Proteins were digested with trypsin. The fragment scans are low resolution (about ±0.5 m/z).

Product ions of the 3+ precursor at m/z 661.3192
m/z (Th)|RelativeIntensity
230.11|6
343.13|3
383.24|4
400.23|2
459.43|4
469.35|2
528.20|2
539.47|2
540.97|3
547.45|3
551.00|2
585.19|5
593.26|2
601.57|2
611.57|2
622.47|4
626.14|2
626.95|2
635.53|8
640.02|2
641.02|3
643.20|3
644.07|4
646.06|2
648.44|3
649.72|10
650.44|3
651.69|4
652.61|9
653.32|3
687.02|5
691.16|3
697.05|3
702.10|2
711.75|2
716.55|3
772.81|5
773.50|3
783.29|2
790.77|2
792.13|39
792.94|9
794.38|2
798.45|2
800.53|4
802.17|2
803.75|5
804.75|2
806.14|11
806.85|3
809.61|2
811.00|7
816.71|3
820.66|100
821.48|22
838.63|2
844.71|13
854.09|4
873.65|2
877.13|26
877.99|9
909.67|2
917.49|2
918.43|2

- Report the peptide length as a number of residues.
  17 amino acid residues.

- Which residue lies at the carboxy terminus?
  That is lysine (K).

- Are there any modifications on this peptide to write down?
  No, there is none to report.

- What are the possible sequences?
  1. DNIGPIEYYPQGGFHFK	99%

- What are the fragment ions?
  y5: 635.53
y8++: 459.43
y9++: 540.97
y10++: 622.47
y11++: 687.02
y13++: 792.13
y15++: 877.13
b2: 230.11
b3: 343.13
b4: 400.23
b15++: 844.71
b4-NH3: 383.24
y14++ or y7: 820.66